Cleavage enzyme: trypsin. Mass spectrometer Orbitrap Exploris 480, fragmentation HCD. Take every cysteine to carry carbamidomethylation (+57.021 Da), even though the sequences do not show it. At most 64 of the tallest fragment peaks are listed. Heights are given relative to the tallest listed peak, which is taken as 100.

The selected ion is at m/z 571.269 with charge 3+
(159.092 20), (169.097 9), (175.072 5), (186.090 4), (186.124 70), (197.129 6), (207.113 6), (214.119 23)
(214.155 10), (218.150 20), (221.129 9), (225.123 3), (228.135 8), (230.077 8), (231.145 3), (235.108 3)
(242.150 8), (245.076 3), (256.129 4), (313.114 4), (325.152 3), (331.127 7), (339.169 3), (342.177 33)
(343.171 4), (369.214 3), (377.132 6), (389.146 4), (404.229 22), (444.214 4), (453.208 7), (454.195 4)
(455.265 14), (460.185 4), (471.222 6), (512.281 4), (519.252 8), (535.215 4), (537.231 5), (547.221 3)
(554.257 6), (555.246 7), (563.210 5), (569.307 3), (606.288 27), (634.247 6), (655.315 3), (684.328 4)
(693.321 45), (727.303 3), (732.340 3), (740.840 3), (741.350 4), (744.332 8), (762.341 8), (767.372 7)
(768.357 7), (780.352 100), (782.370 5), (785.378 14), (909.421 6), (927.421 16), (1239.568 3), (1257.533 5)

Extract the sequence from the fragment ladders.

Converting the precursor at m/z 571.269 (3+) to neutral mass gives 1710.785 Da.

y ladder from the C-terminus, baseline water + proton = 19.018:
y2 218.150: +199.132 = a gap, perhaps A + K
y3 404.229: +186.079 = W
y4 519.252: +115.023 = D
y5 606.288: +87.036 = S
y6 693.321: +87.033 = S
y7 780.352: +87.031 = S
y8 927.421: +147.069 = F
y ion 1257.533: +330.112 = a gap that this step does not resolve
MH+ exceeds the last y ion by 454.26, corresponding to a gap that this step does not resolve

Start at 1.007 (a proton) and follow the b series from the N-terminus:
b2 214.119: +213.112 = a gap, perhaps G + R, or N + V
b3 342.177: +128.058 = Q
b4 455.265: +113.088 = L/I
b5 512.281: +57.016 = G
b6 569.307: +57.026 = G
b7 684.328: +115.021 = D
b8 785.378: +101.050 = T

Sequence with mass gaps: <213.112>QLGGDTFSSSDW<199.132>. L is written for L/I.

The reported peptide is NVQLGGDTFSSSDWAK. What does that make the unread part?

Gap 213.112 -> NV (213.111)
Gap 199.132 -> AK (199.132)
The whole peptide comes to 1710.785 Da, against 1710.785 measured.

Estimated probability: 99%
Identified fragments:
Imm-W: 159.092
internal SS: 175.072
a2: 186.124
internal FS-CO: 207.113
b2: 214.119
internal QL-CO: 214.155
y2: 218.150
internal VQ: 228.135
internal GGD: 230.077
internal FS: 235.108
internal QL: 242.150
b3-NH3: 325.152
internal GGDT: 331.127
b3: 342.177
internal SSSD: 377.132
internal SDW: 389.146
y3: 404.229
b4: 455.265
internal SDWA: 460.185
b5: 512.281
y4: 519.252
b6: 569.307
y5: 606.288
b7: 684.328
y6: 693.321
y14-H2O²⁺: 740.840
y7-H2O: 762.341
b8-H2O: 767.372
b8-NH3: 768.357
y7: 780.352
b8: 785.378
y8: 927.421
y12: 1257.533